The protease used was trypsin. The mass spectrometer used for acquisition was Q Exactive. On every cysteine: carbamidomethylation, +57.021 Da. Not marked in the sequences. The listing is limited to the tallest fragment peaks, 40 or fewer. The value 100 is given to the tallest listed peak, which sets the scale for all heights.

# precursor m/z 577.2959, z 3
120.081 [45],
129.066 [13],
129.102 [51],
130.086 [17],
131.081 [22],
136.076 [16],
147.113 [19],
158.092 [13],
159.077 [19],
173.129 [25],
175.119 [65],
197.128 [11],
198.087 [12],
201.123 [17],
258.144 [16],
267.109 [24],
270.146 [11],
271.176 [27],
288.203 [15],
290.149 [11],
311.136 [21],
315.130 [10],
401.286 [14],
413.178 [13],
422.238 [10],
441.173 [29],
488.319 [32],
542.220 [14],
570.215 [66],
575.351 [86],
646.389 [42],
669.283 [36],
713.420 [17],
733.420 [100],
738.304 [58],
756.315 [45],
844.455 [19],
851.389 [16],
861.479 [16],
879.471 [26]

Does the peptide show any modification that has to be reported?
No reportable modification.

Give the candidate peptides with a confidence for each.
SSEHEVSLQSASSIIR
Estimated confidence: near certain, 99%

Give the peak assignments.
175.12: y1, 288.20: y2, 401.29: y3, 488.32: y4, 575.35: y5, 646.39: y6, 733.42: y7, 861.48: y8, 441.17: b4, 570.22: b5, 669.28: b6, 756.32: b7, 158.09: y1-NH3, 271.18: y2-NH3, 844.46: y8-NH3, 422.24: y8-H2O++, 738.30: b7-H2O, 851.39: b8-H2O, 413.18: a4, 542.22: a5, 131.08: internal-SA-CO, 159.08: internal-SA, 173.13: internal-SL-CO, 201.12: internal-SL, 267.11: internal-EH

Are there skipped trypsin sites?
Missed sites: 0.